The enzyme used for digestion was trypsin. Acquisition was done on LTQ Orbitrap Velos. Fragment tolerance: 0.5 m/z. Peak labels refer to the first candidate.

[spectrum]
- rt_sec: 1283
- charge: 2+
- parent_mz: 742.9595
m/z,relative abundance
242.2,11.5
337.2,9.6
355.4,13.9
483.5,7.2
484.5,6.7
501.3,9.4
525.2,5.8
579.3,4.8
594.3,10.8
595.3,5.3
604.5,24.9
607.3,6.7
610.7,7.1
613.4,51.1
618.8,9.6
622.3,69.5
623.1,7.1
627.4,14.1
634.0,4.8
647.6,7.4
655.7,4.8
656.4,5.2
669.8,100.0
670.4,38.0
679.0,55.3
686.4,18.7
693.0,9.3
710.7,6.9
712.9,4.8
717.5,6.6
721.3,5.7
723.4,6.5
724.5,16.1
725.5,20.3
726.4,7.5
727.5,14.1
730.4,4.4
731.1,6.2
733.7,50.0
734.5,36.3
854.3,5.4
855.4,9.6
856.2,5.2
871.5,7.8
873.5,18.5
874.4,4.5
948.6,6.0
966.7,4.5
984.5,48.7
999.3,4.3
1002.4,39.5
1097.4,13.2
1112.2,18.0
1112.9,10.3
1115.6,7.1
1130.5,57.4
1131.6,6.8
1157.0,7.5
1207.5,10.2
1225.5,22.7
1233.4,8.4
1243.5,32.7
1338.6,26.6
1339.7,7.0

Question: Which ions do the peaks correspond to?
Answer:
ion	m/z
y4	501.3
y7	873.5
y8	1002.4
y9	1130.5
y10	1243.5
y10²⁺	622.3
y11²⁺	686.4
b2	242.2
b7	855.4
b8	984.5
b10	1225.5
b11	1338.6
b11²⁺	669.8
b3-H2O	337.2
b5-H2O	594.3
b6-H2O	723.4
b6-NH3	724.5
b10-H2O	1207.5
b10²⁺ or y10-H2O²⁺	613.4
prec-H2O²⁺	733.7
b7 13C	856.2
y7 13C	874.4
y9 13C	1131.6
b11 13C	1339.7

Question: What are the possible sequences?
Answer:
1. LKIKEENEKLLK, probability 99%